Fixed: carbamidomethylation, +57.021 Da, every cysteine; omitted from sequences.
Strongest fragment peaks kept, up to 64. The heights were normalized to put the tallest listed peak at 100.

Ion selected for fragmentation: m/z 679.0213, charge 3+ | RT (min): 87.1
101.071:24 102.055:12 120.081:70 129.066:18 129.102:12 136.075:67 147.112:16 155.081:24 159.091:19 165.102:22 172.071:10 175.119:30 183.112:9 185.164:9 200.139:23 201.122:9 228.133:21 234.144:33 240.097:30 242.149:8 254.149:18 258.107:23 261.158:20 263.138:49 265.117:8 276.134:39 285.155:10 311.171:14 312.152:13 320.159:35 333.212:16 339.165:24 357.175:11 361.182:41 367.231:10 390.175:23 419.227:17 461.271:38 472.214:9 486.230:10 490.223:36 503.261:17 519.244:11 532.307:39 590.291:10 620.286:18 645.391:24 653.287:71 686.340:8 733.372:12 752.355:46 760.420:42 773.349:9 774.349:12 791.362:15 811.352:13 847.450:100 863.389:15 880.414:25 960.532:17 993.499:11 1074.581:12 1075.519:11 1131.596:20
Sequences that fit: {"FQNLSSNLGNLSDLAGAVSK": 0.99}
Elemental formula: C87H143N25O31
Calculated mass: 2034.0382 Da
Precursor mass error: +1.9 ppm
Matched intensity: 43%
From protein: TATA element modulatory factor 1 TATA binding domain-containing protein (AXG93_3017s1040, A0A176WHG9)
Position in protein: 7-26
Taxon: Marchantia polymorpha
Neutral mass: 2034.042 Da
Stretches of unproven order: F1-Q2, S6-N7, G16-A17
Interpreted peaks:
101.071	immonium Q
120.081	immonium F
129.102	y1-H2O
147.112	y1
228.133	int. GAV
234.144	y2
242.149	int. LAG
276.134	b2
285.155	int. NLG
333.212	y3
357.175	int. DLAG
390.175	b3
461.271	y5
486.230	b4-NH3
503.261	b4
532.307	y6
590.291	b5
645.391	y7
760.420	y8
773.349	b7-H2O
791.362	b7
847.450	y9
960.532	y10
1074.581	y11
1075.519	b10
1131.596	y12

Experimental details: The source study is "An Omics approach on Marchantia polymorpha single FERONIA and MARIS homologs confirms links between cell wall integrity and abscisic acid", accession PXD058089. Source organism: Marchantia polymorpha. The sample: run type: fraction series; material: thallus with rhizoids; pooled conditions: Tak-1, Tak-2, Mpfer-1, Mpmri-1; extract: strong cation exchange fractionation; fraction: SCX fraction 7. The digest was prepared with trypsin. Tandem mass spectra were obtained on Q Exactive Plus by means of HCD fragmentation.